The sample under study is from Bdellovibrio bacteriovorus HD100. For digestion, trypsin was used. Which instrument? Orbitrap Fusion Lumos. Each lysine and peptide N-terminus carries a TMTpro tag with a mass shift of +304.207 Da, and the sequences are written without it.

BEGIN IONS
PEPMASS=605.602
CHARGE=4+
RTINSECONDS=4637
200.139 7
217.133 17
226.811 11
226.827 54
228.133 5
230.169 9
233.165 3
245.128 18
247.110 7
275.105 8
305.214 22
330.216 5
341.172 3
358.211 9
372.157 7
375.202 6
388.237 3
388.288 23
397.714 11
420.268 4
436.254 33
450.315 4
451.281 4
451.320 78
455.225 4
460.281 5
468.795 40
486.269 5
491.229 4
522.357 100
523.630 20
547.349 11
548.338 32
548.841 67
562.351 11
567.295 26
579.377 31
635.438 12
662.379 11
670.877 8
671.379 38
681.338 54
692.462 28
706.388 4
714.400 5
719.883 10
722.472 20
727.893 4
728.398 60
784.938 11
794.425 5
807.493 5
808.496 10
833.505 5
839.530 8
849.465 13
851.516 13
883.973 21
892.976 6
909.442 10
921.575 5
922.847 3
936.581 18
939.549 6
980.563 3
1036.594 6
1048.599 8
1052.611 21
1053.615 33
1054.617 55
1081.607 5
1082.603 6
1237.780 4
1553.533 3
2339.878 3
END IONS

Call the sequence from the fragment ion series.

Neutral precursor mass: 2418.379 Da, from m/z 605.602 at charge 4+.

The y series goes from the C-terminus, and its starting value is water plus a proton (19.018):
y1 451.320: +432.302 = K(+304.21)
y2 522.357: +71.037 = A
y3 635.438: +113.081 = L/I
y4 722.472: +87.034 = S
y5 851.516: +129.044 = E
MH+ minus the last y ion: 1567.87 = residues left unassigned

Reading from the N-terminal end, the b series starts at a proton (1.007):
b1 436.254: +435.247 = M with the terminal +304.21
b2 567.295: +131.041 = M
b3 681.338: +114.043 = N
b4 794.425: +113.087 = L/I
b5 909.442: +115.017 = D

From b 909.442, y 851.516 and the neutral mass: 659.44 = residues left unassigned

Sequence with mass gaps: MMNLD[gap 659.44]ESLAK. I and L are not distinguished.

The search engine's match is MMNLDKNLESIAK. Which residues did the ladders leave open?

The gap of 659.44 is K(+304.21)NL, calculated 659.429.
Peptide mass: 2418.380 Da (calculated).

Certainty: secure, 99%
Peak identities: 451.320 is y1, 522.357 is y2, 635.438 is y3, 722.472 is y4, 851.516 is y5, 436.254 is b1, 567.295 is b2, 681.338 is b3, 794.425 is b4, 909.442 is b5, 671.379 is b6^2+, 728.398 is b7^2+, 784.938 is b8^2+, 849.465 is b9^2+, 892.976 is b10^2+, 833.505 is y5-H2O, 662.379 is b6-H2O^2+, 719.883 is b7-NH3^2+, 883.973 is b10-H2O^2+, 200.139 is internal NL-CO, 228.133 is internal NL, 547.349 is internal KN, 548.338 is internal DK, 305.214 is intact tag